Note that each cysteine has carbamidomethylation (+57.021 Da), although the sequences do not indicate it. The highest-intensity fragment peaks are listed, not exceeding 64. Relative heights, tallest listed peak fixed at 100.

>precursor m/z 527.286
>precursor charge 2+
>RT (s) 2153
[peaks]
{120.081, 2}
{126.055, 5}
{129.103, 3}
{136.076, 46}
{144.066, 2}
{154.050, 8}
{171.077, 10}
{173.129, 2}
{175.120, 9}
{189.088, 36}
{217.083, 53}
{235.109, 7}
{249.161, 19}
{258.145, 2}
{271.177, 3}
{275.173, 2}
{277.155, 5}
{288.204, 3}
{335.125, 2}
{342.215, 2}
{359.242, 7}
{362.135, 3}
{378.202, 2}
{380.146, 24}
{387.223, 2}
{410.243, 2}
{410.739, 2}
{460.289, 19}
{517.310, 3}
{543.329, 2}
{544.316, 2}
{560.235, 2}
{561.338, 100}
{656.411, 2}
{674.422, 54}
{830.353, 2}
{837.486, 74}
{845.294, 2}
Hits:
  SEYITTALR | 0.99
Intensity explained: 89% | Bond coverage: 7 of 8 | Species: Homo sapiens | Residues whose order the peaks leave open: S1-E2
Assigned peaks: 561.338 -> y5 | 837.486 -> y7 | 674.422 -> y6 | 217.083 -> b2 | 136.076 -> immonium Y | 189.088 -> a2 | 380.146 -> b3 | 249.161 -> int YI-CO | 460.289 -> y4 | 175.120 -> y1 | 359.242 -> y3 | 277.155 -> int YI | 271.177 -> y2-NH3 | 362.135 -> b3-H2O | 288.204 -> y2 | 656.411 -> y6-H2O | 342.215 -> y3-NH3 | 410.243 -> y7-H2O 2+ | 543.329 -> y5-H2O | 378.202 -> int YIT | 544.316 -> y5-NH3 | 387.223 -> int ITTA

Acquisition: Taxonomy: Homo sapiens. Dissociation method: HCD.